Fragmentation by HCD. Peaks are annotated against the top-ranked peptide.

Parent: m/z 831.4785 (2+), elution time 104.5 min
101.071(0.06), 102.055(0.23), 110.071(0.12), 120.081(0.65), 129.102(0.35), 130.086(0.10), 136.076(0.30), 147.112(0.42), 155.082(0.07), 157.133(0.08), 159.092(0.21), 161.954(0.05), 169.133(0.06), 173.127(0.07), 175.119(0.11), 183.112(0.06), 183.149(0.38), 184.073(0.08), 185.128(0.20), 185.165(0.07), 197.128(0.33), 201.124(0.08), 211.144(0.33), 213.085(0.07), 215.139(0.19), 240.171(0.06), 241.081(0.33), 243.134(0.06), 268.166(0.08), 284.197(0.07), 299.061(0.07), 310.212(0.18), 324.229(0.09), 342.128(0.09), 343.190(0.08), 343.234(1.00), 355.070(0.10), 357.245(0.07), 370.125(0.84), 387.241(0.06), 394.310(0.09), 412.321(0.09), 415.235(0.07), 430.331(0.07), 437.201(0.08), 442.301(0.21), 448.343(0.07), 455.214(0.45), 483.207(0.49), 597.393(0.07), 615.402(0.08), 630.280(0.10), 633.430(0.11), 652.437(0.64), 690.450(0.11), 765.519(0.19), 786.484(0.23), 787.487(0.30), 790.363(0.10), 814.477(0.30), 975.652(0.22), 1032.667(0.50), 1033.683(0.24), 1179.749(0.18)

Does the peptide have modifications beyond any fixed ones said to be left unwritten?
Reportable modification: yes; cyclisation to pyroglutamate on the N-terminus.

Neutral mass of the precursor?
The calculation (m/z − 1.00728) × 2 returns 1660.942 Da.

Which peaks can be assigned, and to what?
343.23 (y3) | 370.13 (b3) | 120.08 (immonium F) | 652.44 (y6) | 1032.67 (y10) | 483.21 (b4) | 455.21 (a4) | 147.11 (y1) | 183.15 (internal-PI-CO) | 129.10 (y1-H2O) | 241.08 (b2) | 211.14 (internal-PI) | 197.13 (internal-VP) | 102.06 (immonium E) | 975.65 (y9) | 442.30 (y4) | 765.52 (y7) | 215.14 (internal-EI-CO) | 1179.75 (y11) | 310.21 (internal-PIV) | 633.43 (internal-PILPIV) | 630.28 (b5) | 130.09 (y1-NH3) | 342.13 (a3) | 324.23 (internal-PIL) | 268.17 (internal-GPI) | 155.08 (internal-GP) | 213.09 (a2) | 415.24 (internal-IFGP) | 243.13 (internal-EI) | 101.07 (immonium Q) | 169.13 (internal-VP-CO)

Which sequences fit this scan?
  [Gln->pyro-Glu]-QEEIFGPILPIVPVK (very strong, 99%)

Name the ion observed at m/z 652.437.
The m/z 652.437 peak is y6, meaning the last 6 residues (PIVPVK), charge 1+.

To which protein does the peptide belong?
Aldehyde dehydrogenase family 3 member A2 (ALDH3A2, P51648), residues 329 to 343.

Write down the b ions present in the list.
b2, b3, b4 and b5.

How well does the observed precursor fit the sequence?
Using the theoretical m/z of 831.4793, one obtains an error of -0.9 ppm.